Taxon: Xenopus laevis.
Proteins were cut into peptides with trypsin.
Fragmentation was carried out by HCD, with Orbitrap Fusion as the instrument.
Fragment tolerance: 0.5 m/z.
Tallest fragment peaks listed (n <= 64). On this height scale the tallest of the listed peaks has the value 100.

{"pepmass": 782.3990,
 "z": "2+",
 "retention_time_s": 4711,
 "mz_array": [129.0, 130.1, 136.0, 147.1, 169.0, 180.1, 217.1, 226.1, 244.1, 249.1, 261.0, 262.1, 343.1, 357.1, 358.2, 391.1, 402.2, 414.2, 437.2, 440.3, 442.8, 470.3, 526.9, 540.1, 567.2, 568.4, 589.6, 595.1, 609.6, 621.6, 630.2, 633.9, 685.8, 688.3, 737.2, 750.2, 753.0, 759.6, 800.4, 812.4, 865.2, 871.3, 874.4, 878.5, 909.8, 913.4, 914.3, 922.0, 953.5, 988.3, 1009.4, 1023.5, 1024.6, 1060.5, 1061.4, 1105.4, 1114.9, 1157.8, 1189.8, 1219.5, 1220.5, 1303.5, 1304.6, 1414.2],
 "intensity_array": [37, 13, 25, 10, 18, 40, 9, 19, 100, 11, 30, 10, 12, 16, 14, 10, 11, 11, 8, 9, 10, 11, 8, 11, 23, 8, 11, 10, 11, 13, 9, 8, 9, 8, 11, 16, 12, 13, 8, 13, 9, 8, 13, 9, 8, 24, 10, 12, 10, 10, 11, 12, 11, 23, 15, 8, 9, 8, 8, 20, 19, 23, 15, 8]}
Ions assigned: y1 +K (147.1) | y2 +P (244.1) | y4 +IL (470.3) | y5 +P (567.2) | y7 +NM (812.4) | y8 +T (913.4) | y9 +F (1060.5) | y11 +NE (1303.5) | b2 +LM(ox) (261.0) | y1-H2O (129.0) | y2-H2O (226.1) | b3-H2O or y3 (357.1) | y5 13C (568.4) | y8 13C (914.3) | y9 13C (1061.4) | y11 13C (1304.6)
Best candidate: LM(ox)NEFTNMPILPK
Conf.: confident, 99%
Other possibilities: none close
Calculated monoisotopic mass: 1562.7837 Da; Intensity explained: 40%; Stretches of unproven order: L1-M2, N3-E4, N7-M8